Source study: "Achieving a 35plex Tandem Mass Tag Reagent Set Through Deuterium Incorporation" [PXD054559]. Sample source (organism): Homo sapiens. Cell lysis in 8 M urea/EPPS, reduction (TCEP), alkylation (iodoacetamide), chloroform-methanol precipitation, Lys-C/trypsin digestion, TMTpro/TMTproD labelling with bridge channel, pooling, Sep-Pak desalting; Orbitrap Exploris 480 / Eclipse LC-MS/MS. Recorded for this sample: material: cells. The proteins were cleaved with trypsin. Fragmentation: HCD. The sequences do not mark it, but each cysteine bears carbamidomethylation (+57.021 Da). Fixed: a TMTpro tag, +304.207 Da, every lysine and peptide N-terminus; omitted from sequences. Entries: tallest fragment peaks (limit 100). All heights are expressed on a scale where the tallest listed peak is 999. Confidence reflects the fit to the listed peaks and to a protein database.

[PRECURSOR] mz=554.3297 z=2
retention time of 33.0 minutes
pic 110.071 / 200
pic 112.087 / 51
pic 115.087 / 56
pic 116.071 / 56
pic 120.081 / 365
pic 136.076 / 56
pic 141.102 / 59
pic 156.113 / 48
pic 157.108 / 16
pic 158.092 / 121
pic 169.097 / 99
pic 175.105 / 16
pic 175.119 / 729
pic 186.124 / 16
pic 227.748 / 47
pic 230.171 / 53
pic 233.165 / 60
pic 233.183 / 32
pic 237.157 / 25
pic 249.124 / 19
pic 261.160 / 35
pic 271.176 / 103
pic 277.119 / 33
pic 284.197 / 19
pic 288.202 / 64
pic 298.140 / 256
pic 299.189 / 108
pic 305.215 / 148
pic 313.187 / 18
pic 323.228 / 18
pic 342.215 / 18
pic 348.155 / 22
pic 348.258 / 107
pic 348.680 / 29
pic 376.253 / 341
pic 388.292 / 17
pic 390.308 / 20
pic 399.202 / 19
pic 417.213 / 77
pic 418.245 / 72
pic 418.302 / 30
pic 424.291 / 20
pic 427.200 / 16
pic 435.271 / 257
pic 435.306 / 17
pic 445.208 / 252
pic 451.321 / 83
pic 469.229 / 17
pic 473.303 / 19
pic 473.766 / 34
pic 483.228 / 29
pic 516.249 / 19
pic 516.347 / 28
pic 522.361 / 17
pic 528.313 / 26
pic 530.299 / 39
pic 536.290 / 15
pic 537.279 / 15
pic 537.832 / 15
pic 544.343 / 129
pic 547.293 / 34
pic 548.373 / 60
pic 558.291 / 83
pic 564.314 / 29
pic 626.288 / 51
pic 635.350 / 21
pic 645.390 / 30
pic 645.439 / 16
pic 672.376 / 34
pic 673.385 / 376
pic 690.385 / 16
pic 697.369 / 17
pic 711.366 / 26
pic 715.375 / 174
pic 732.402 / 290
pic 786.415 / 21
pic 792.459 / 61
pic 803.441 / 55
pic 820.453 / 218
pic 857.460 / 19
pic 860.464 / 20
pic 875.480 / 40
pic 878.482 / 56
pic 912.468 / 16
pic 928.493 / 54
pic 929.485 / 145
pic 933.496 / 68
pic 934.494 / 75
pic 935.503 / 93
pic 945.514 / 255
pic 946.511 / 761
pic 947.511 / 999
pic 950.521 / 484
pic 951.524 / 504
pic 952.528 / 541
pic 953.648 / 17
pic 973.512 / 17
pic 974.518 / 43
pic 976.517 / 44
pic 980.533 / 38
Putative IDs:
1) APAEFIR [0.99]
Chemical formula: C45[13C]7H83N11[15N]2O13
Theoretical neutral mass: 1106.6409 Da
Precursor error: +3.6 ppm
Matched intensity: 41%
Bond coverage: 6 of 6
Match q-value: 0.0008
From protein: Sacsin (SACS, Q9NZJ4)
Taxon: Homo sapiens
Neutral mass: 1106.645 Da
Order taken from the database: none
Annotation: {"y1": 175.119, "y2": 288.202, "y3": 435.271, "y4": 564.314, "y5": 635.350, "y6": 732.402, "b1": 376.253, "b2": 473.303, "b3": 544.343, "b4": 673.385, "b5": 820.453, "y1-H2O": 157.108, "y1-NH3": 158.092, "y2-NH3": 271.176, "y3-NH3": 418.245, "y4-NH3": 547.293, "y6-NH3": 715.375, "a1": 348.258, "a3": 516.347, "a4": 645.390, "a5": 792.459, "int. PAE": 298.140, "int. AEF": 348.155, "int. PAEF": 445.208, "int. PAEFI": 558.291, "Imm-R-NH3": 112.087, "Imm-F": 120.081, "cleaved tag": 305.215}